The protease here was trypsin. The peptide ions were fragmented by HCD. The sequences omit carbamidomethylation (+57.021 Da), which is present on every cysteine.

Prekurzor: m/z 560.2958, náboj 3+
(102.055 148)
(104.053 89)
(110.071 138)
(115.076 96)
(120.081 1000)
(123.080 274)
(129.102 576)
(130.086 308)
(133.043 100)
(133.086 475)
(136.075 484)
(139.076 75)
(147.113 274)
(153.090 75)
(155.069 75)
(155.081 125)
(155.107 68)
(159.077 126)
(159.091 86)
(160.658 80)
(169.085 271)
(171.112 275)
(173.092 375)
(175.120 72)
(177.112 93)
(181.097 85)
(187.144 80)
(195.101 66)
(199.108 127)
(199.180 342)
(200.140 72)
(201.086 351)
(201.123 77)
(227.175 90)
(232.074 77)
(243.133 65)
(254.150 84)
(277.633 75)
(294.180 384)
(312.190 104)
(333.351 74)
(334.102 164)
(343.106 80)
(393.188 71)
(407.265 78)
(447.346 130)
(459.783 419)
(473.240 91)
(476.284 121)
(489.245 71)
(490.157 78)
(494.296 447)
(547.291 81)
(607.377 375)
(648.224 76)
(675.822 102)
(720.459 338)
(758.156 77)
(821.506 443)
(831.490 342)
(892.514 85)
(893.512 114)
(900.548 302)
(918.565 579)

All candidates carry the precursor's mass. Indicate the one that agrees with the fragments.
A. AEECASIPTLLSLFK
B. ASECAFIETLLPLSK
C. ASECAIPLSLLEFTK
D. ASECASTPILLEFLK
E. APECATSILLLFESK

AEECASIPTLLSLFK, option A.

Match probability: 0.99
Explained peaks:
imm E: 102.055
imm F: 120.081
y1-H2O: 129.102
y1-NH3: 130.086
imm C(cam): 133.043
y1: 147.113
internal-AS: 159.077
internal-PT-CO: 171.112
a2: 173.092
internal-PT-H2O: 181.097
internal-PT: 199.108
internal-LL-CO: 199.180
b2: 201.086
internal-SI: 201.123
internal-LL: 227.175
internal-CA: 232.074
y2: 294.180
internal-IPT: 312.190
y3: 407.265
y8 2+: 459.783
y4-H2O: 476.284
b4: 490.157
y4: 494.296
y5: 607.377
b6: 648.224
y6: 720.459
y7: 821.506
y8-H2O: 900.548
y8: 918.565